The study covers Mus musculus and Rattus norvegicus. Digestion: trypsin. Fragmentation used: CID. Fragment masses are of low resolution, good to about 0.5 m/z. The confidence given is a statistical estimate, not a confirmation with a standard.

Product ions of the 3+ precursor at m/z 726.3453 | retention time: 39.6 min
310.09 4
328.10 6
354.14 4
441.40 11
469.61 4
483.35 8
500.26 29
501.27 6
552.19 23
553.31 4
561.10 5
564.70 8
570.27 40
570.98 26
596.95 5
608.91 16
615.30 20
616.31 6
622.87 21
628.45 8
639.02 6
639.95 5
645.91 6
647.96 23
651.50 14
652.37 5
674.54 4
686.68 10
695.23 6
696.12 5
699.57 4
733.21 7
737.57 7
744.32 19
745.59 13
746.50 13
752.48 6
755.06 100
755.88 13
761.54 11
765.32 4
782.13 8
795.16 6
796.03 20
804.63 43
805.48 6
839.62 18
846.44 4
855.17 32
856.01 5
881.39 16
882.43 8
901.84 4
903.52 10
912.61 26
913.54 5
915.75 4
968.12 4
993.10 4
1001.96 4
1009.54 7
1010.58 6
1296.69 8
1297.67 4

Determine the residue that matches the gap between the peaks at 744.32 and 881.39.
The difference is 137.07, which corresponds to histidine (H), residue mass 137.06.

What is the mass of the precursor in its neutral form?
2176.014 Da, i.e. (m/z − 1.00728) × 3.

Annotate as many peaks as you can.
755.06  y12²⁺
804.63  y13²⁺
570.27  b5
855.17  y14²⁺
500.26  y4
912.61  y15²⁺
647.96  y10²⁺
552.19  b5-H2O
622.87  b16³⁺
615.30  y5
744.32  y6
839.62  b14²⁺
608.91  y15³⁺
881.39  y7
441.40  y7²⁺
903.52  y15-H2O²⁺
782.13  b13²⁺
1296.69  b11
882.43  y7 isotope
501.27  y4 isotope
616.31  y5 isotope
993.10  b17-H2O²⁺
1297.67  b11 isotope
354.14  b3
1001.96  b17²⁺

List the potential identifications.
1. (pyro)-QLEDTVTLRQEHEDSTHR - 0.99